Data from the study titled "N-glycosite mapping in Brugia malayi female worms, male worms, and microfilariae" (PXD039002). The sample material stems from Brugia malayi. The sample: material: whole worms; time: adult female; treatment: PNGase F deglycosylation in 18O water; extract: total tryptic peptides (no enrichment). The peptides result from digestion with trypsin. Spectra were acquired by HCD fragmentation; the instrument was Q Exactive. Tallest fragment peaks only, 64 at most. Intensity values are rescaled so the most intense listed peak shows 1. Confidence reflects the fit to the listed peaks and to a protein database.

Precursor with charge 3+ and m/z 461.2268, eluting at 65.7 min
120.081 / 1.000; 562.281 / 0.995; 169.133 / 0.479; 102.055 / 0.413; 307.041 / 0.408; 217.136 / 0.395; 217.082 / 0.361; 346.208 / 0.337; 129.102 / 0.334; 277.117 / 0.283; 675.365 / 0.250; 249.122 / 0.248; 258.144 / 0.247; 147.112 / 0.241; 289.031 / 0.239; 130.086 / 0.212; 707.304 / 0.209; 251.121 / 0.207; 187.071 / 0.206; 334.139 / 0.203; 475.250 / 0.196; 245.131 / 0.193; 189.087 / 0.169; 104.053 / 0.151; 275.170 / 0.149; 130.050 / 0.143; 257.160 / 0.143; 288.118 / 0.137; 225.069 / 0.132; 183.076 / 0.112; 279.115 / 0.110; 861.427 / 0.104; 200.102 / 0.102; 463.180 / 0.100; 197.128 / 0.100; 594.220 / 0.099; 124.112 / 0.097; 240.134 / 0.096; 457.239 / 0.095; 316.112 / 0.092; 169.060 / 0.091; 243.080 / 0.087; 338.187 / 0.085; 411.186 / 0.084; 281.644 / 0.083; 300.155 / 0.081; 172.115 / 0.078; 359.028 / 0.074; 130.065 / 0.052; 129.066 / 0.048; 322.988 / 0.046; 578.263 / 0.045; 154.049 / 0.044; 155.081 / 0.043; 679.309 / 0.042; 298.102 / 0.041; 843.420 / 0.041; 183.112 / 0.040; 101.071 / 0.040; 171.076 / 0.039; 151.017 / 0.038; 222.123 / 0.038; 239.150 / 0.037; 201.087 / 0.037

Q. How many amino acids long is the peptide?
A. Residue count: 12.

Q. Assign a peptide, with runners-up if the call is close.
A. IMFEGELSEAQK
Confidence in the match: 99%

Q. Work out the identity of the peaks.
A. 147.11 is y1, 275.17 is y2, 346.21 is y3, 475.25 is y4, 562.28 is y5, 281.64 is y5^2, 675.37 is y6, 338.19 is y6^2, 861.43 is y8, 245.13 is b2, 578.26 is b5, 707.30 is b6, 129.10 is y1-H2O, 130.09 is y1-NH3, 257.16 is y2-H2O, 258.14 is y2-NH3, 457.24 is y4-H2O, 843.42 is y8-H2O, 217.14 is a2, 679.31 is a6, 169.06 is EG-H2O internal, 183.08 is EA-H2O internal, 187.07 is EG internal, 189.09 is SE-CO internal, 200.10 is AQ internal, 201.09 is EA internal, 217.08 is SE internal, 249.12 is FE-CO internal, 251.12 is MF-CO internal, 277.12 is FE internal, 279.12 is MF internal, 288.12 is SEA internal, 298.10 is EGE-H2O internal, 300.16 is GEL internal, 316.11 is EGE internal, 334.14 is FEG internal, 463.18 is FEGE internal, 101.07 is Imm-Q, 102.06 is Imm-E, 104.05 is Imm-M, 120.08 is Imm-F

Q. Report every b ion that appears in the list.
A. b2, b5 and b6.